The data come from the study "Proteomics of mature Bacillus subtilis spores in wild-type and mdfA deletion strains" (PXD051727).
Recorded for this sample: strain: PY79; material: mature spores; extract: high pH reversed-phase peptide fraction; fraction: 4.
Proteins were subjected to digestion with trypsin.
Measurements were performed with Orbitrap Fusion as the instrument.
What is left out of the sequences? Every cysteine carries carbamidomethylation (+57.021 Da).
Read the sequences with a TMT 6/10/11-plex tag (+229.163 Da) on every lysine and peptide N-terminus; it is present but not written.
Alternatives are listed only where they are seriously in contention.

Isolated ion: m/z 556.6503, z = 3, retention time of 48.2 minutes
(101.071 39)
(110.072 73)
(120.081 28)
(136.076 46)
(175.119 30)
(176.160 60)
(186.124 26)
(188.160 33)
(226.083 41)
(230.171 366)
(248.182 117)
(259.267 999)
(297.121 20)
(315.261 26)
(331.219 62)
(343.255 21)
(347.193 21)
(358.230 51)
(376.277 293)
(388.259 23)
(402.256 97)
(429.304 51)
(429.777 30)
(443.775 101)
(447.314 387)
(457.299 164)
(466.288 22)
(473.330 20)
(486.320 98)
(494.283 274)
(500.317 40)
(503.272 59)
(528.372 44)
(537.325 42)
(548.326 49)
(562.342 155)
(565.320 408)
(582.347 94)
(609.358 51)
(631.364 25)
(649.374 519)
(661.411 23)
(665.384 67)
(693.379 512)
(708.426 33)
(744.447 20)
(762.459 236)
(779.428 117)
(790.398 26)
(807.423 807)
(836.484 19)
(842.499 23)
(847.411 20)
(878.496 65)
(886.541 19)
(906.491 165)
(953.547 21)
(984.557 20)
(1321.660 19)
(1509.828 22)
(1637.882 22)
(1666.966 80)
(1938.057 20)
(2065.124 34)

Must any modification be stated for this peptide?
Yes, specifically deamidation on N9.

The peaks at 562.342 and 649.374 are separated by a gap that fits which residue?
Gap of 87.032 observed, consistent with residue mass 87.032 for serine (S).

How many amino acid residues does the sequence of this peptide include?
The peptide has 11 residues.

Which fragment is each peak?
376.28 = y1 +K | 447.31 = y2 +A | 562.34 = y3 +N[Deamidated] | 649.37 = y4 +S | 762.46 = y5 +I | 331.22 = b1 +T | 494.28 = b2 +Y | 565.32 = b3 +A | 693.38 = b4 +Q | 807.42 = b5 +N | 906.49 = b6 +V | 429.30 = y2-H2O | 631.36 = y4-H2O | 744.45 = y5-H2O | 790.40 = b5-NH3 | 466.29 = a2 | 537.33 = a3 | 665.38 = a4 | 779.43 = a5 | 878.50 = a6 | 101.07 = imm. Q | 136.08 = imm. Y | 230.17 = cleaved tag

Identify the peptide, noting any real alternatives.
TYAQNVISN[Deamidated]AK
Chance of being right: 99%
Not ruled out: none close

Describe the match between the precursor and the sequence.
Calculated m/z: 556.6505; error: -0.3 ppm.

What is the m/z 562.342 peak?
The peak at m/z 562.342 is assigned to y3, which represents the last 3 residues (NAK), charge 1+.

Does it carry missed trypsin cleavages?
No.